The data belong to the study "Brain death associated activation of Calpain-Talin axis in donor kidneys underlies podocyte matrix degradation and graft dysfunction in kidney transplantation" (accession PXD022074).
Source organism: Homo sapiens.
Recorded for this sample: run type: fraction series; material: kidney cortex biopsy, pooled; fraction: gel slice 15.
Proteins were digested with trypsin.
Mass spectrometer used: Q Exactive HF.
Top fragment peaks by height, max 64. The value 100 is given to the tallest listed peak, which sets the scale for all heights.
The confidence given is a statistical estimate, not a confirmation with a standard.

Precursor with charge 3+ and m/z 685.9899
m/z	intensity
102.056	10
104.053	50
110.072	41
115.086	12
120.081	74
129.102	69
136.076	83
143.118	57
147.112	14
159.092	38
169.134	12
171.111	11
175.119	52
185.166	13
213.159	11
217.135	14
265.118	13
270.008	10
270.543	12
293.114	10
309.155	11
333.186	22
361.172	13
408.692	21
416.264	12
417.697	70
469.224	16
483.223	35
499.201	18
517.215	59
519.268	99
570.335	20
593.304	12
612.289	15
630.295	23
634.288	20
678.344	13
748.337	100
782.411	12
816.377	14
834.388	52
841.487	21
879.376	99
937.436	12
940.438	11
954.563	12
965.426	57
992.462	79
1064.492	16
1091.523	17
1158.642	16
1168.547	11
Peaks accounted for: 102.06 imm E | 104.05 imm M | 110.07 imm H | 120.08 imm F | 159.09 imm W | 175.12 y1 | 185.17 int. VL-CO | 213.16 int. VL | 333.19 y3 | 408.69 b7-H2O++ | 417.70 b7++ | 483.22 b8++ | 499.20 b4-H2O | 517.22 b4 | 519.27 y4 | 612.29 b5-H2O | 630.30 b5 | 634.29 y5 | 748.34 y6 | 816.38 b7-H2O | 834.39 b7 | 879.38 y7 | 937.44 a8 | 965.43 b8 | 992.46 y8 | 1064.49 b9 | 1091.52 y9
Putative IDs: {"[Acetyl]-AHEHIFGMVLMNDWSAR": 0.85}
PTMs: acetylation on the N-terminus | Elemental formula: C91H134N26O25S2 | Calculated monoisotopic mass: 2054.9455 Da | Precursor mass error: +1.2 ppm | Explained intensity: 69% | Backbone bonds with an ion: 11 of 16 | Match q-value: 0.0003 | Protein match: Fumarylacetoacetase (FAH, P16930) | Protein positions: 221-237 | Observed mass: 2054.948 Da | Order not fixed by the main ion series: A1-H4, F6-G7, S15-A16